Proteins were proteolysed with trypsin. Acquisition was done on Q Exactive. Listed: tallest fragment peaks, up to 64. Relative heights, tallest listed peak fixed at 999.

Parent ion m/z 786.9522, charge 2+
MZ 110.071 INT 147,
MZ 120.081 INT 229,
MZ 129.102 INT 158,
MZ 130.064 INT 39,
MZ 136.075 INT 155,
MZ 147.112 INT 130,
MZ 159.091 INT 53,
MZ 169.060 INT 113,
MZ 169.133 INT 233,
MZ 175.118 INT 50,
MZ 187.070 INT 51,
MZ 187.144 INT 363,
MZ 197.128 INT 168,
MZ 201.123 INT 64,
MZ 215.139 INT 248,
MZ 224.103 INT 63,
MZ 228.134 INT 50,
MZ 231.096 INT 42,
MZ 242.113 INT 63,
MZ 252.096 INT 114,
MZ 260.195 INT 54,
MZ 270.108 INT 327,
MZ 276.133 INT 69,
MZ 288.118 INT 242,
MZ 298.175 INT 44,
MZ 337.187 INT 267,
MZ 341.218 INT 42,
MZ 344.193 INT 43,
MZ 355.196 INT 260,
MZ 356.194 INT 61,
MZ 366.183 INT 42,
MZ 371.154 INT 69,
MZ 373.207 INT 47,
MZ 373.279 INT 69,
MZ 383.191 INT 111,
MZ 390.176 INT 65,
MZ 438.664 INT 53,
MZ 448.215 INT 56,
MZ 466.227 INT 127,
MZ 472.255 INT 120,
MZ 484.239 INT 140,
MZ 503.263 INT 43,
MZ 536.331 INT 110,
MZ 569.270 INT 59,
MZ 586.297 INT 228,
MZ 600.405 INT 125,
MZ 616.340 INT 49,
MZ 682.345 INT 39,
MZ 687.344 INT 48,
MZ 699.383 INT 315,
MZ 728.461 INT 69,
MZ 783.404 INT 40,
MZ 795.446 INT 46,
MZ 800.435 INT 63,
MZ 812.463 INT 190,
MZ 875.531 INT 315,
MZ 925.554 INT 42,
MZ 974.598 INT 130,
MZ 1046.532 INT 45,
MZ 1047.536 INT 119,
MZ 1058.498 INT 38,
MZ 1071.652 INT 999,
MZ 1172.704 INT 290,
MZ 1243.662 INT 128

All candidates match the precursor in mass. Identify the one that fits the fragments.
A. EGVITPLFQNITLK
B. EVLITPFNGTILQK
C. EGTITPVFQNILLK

C, which is EGTITPVFQNILLK.

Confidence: 0.99
Ions assigned: {"F immonium": 120.08, "y1-H2O+": 129.10, "y1+": 147.11, "b2-H2O+": 169.06, "int. PV-CO": 169.13, "b2+": 187.07, "int. TI-CO": 187.14, "int. PV": 197.13, "int. TI": 215.14, "int. NI": 228.13, "y2+": 260.20, "b3-H2O+": 270.11, "int. FQ": 276.13, "b3+": 288.12, "int. TPV": 298.18, "int. NIL": 341.22, "int. PVF": 344.19, "int. QNI": 356.19, "int. GTIT": 373.21, "y3+": 373.28, "b4-H2O+": 383.19, "int. FQN": 390.18, "int. PVFQ": 472.26, "b5-H2O+": 484.24, "int. FQNI": 503.26, "y9++": 536.33, "int. PVFQN": 586.30, "y5+": 600.41, "int. PVFQNI": 699.38, "y6+": 728.46, "y7+": 875.53, "y8+": 974.60, "y9+": 1071.65, "y10+": 1172.70}